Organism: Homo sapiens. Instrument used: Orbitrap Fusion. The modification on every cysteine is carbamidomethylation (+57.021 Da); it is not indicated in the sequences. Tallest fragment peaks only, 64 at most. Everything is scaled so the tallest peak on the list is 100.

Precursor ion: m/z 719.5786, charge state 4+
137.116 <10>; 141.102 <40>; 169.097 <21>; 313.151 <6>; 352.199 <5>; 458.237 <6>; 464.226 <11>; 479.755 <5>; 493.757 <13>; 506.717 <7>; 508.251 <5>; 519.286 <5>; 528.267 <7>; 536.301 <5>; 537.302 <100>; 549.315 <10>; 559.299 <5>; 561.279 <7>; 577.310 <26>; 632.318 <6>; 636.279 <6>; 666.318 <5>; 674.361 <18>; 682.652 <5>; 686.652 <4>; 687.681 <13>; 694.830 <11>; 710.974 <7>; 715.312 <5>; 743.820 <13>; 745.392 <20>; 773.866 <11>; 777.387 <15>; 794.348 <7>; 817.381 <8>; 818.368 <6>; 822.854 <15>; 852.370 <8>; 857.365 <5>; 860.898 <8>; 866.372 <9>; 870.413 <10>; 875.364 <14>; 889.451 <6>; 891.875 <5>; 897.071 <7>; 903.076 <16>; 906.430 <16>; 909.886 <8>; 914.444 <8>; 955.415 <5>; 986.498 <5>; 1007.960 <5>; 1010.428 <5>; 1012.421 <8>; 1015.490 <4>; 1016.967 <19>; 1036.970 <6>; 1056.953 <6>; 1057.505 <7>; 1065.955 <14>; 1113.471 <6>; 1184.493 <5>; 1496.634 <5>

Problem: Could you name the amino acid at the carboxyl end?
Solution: Arginine (R)

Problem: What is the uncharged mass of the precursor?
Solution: Result 2874.285 Da; calc: (m/z − 1.00728) × 4.

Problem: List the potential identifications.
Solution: APPQTHLPSGASSGTGSASATHGGGS(ph)PPGTR(+10) (confidence 0.98)

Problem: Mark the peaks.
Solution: y5+ 537.302, a2+ 141.102, PQTHL internal 577.310, b2+ 169.097, b7+ 745.392, y24-H3PO4++ 1016.967, PPQTHL internal 674.361, y29+++ 903.076, y18++ 822.854, y9-H3PO4+ 777.387, y9+ 875.364, y24++ 1065.955, y16++ 743.820, b10++ 493.757, y16-H3PO4++ 694.830, PQTH internal 464.226, y18-H3PO4++ 773.866, y19++ 866.372, y10-H3PO4+ 914.444, y19-H3PO4++ 817.381, y10+ 1012.421, y20-H3PO4++ 860.898, y20++ 909.886, y24+++ 710.974, y10++ 506.717, PPQTH internal 561.279, y17++ 794.348, b6+ 632.318, y13++ 636.279, y24-H2O++ 1056.953, PSGA internal 313.151, y11+ 1113.471, y15++ 715.312, y11-H3PO4++ 508.251, THL internal 352.199, b10+ 986.498, y12+ 1184.493, y9-H2O+ 857.365, y15-H3PO4++ 666.318, y5-H2O+ 519.286, b23+++ 686.652, y11-H3PO4+ 1015.490

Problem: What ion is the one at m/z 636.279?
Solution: The peak at m/z 636.279 is y13++: the last 13 residues (SATHGGGSPPGTR), charge 2+.

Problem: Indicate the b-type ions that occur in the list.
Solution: b2, b6, b7, b10 and b23.